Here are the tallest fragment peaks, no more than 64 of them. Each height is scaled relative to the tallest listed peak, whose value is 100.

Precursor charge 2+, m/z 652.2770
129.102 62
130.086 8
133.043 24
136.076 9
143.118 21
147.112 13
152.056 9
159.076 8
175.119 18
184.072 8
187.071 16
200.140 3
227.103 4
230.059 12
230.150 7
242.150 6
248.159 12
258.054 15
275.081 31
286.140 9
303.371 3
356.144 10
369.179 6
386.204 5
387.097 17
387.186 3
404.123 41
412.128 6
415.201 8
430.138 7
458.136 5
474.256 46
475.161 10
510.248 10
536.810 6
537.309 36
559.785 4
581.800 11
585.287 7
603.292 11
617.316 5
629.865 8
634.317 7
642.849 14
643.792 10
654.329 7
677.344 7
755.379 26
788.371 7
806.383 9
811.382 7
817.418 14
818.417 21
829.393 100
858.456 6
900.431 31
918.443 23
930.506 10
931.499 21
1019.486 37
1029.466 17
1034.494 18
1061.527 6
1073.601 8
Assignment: C[+57.0215]NEAPEEPETK [99%]
Mods: carbamidomethylation on C1
Elemental formula: C52H82N14O23S
Calculated monoisotopic mass: 1302.5398 Da
Error: -0.3 ppm
Backbone bonds with an ion: 7 of 10
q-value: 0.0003
Measured neutral mass: 1302.539 Da
Stretches of unproven order: C1-N2, P5-E6, P8-E9
Peak labels: y1 = 147.11, y2 = 248.16, y4 = 474.26, y5 = 603.29, y7 = 829.39, y7(2+) = 415.20, y8 = 900.43, y9 = 1029.47, b2 = 275.08, b3 = 404.12, b4 = 475.16, y1-H2O = 129.10, y1-NH3 = 130.09, y2-H2O = 230.15, y5-H2O = 585.29, y7-H2O = 811.38, b2-NH3 = 258.05, b3-NH3 = 387.10, b4-NH3 = 458.14, a1 = 133.04, internal-PE = 227.10, internal-PEE = 356.14

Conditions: Proteolysis: trypsin. Fragmentation type: HCD.